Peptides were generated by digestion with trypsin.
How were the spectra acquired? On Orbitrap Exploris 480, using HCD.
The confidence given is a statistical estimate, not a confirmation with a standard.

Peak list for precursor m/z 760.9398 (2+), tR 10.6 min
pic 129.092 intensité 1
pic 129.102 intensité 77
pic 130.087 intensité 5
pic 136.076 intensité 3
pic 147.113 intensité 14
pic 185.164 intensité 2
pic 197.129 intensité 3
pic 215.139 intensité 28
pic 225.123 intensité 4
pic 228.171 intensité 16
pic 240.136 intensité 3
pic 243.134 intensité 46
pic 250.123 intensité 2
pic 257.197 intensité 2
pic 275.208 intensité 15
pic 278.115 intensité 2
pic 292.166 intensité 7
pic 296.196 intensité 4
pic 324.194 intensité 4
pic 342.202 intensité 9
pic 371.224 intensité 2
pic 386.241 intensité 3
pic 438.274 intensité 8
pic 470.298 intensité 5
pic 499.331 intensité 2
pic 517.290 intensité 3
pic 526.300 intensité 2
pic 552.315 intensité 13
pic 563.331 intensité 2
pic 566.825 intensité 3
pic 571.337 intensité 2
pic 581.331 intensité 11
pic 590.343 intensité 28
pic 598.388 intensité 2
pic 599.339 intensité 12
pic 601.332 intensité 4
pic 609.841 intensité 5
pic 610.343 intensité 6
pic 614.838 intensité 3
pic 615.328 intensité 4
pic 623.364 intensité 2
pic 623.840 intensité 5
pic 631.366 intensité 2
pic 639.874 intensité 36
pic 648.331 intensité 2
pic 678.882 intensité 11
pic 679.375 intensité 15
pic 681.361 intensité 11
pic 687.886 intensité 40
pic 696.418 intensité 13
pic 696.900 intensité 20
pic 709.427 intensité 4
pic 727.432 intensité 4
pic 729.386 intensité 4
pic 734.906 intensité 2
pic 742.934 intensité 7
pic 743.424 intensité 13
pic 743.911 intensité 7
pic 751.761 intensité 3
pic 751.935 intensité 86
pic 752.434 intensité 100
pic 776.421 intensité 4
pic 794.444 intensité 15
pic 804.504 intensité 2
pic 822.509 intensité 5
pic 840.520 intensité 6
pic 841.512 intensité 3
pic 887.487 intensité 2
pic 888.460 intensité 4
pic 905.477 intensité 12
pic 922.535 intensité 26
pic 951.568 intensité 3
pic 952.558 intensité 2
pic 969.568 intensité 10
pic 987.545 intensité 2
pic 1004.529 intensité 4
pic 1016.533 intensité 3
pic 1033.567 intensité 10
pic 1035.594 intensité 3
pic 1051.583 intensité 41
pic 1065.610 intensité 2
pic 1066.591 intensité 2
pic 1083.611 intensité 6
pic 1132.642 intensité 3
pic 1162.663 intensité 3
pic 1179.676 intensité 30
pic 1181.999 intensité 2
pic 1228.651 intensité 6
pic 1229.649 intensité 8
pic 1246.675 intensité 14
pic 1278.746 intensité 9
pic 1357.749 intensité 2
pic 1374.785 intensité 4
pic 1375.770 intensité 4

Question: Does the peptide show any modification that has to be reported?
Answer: Nope.

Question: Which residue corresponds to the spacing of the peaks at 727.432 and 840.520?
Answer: Difference 113.088, in line with leucine or isoleucine (L/I) (residue mass 113.084).

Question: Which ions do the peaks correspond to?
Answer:
* 147.113 = y(1)
* 275.208 = y(2)
* 438.274 = y(3)
* 552.315 = y(4)
* 681.361 = y(5)
* 794.444 = y(6)
* 922.535 = y(7)
* 1051.583 = y(8)
* 526.300 = y(8) 2+
* 1179.676 = y(9)
* 590.343 = y(9) 2+
* 1278.746 = y(10)
* 639.874 = y(10) 2+
* 696.418 = y(11) 2+
* 243.134 = b(2)
* 342.202 = b(3)
* 470.298 = b(4)
* 599.339 = b(5)
* 727.432 = b(6)
* 840.520 = b(7)
* 969.568 = b(8)
* 1083.611 = b(9)
* 1246.675 = b(10)
* 623.840 = b(10) 2+
* 1374.785 = b(11)
* 687.886 = b(11) 2+
* 129.102 = y(1)-H2O
* 130.087 = y(1)-NH3
* 257.197 = y(2)-H2O
* 776.421 = y(6)-H2O
* 1033.567 = y(8)-H2O
* 517.290 = y(8)-H2O 2+
* 1162.663 = y(9)-NH3
* 631.366 = y(10)-NH3 2+
* 225.123 = b(2)-H2O
* 324.194 = b(3)-H2O
* 581.331 = b(5)-H2O
* 709.427 = b(6)-H2O
* 822.509 = b(7)-H2O
* 951.568 = b(8)-H2O
* 1065.610 = b(9)-H2O
* 1066.591 = b(9)-NH3
* 1228.651 = b(10)-H2O
* 1229.649 = b(10)-NH3
* 614.838 = b(10)-H2O 2+
* 615.328 = b(10)-NH3 2+
* 1357.749 = b(11)-NH3
* 678.882 = b(11)-H2O 2+
* 679.375 = b(11)-NH3 2+
* 215.139 = a(2)
* 751.935 = precursor-H2O 2+
* 752.434 = precursor-NH3 2+
* 228.171 = internal VK
* 278.115 = internal NY
* 292.166 = internal YK
* 386.241 = internal KEK
* 136.076 = imm. Y

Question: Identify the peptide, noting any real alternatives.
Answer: ELVKEKIENYKK [firm, 99%]

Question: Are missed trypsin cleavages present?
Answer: Yes, 3; the enzyme did not cut after K4, K6 and K11.

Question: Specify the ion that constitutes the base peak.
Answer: m/z: 752.434 | Ion: precursor-NH3 2+ | Description: the whole peptide after loss of ammonia